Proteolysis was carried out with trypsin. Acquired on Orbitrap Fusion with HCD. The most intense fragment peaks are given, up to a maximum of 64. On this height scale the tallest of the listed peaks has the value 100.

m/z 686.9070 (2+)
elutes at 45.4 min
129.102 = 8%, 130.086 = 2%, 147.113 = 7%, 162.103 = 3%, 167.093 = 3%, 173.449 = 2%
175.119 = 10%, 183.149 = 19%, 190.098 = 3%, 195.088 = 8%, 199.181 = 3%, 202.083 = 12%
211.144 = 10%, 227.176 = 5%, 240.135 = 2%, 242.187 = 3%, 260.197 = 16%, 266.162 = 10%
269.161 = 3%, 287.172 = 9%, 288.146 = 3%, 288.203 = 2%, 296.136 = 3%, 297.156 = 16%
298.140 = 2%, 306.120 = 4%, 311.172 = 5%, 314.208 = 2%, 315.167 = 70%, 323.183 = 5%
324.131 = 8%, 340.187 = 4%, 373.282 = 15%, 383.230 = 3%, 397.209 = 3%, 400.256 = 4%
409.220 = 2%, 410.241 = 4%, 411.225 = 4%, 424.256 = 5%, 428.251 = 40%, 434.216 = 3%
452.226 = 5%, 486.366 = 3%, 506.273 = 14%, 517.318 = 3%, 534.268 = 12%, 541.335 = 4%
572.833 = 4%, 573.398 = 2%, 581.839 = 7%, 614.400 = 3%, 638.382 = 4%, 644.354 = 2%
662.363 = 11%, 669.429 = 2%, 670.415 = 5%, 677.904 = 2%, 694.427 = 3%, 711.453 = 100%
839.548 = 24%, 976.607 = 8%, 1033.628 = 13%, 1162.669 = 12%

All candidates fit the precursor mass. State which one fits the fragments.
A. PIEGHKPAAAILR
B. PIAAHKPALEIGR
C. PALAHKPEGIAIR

Select A (PIEGHKPAAAILR).

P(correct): 99%
Fragment ions: 175.119 -> y1, 288.203 -> y2, 614.400 -> y6, 711.453 -> y7, 839.548 -> y8, 976.607 -> y9, 1033.628 -> y10, 517.318 -> y10^2, 1162.669 -> y11, 581.839 -> y11^2, 638.382 -> y12^2, 211.144 -> b2, 340.187 -> b3, 397.209 -> b4, 534.268 -> b5, 662.363 -> b6, 694.427 -> y7-17, 572.833 -> y11-18^2, 644.354 -> b6-18, 183.149 -> a2, 506.273 -> a5, 677.904 -> precursor-18^2, 167.093 -> GH-28 internal, 195.088 -> GH internal, 199.181 -> IL-28 internal, 227.176 -> IL internal, 240.135 -> PAA internal, 266.162 -> HK internal, 306.120 -> EGH-18 internal, 311.172 -> PAAA internal, 323.183 -> GHK internal, 324.131 -> EGH internal, 424.256 -> PAAAI internal, 452.226 -> EGHK internal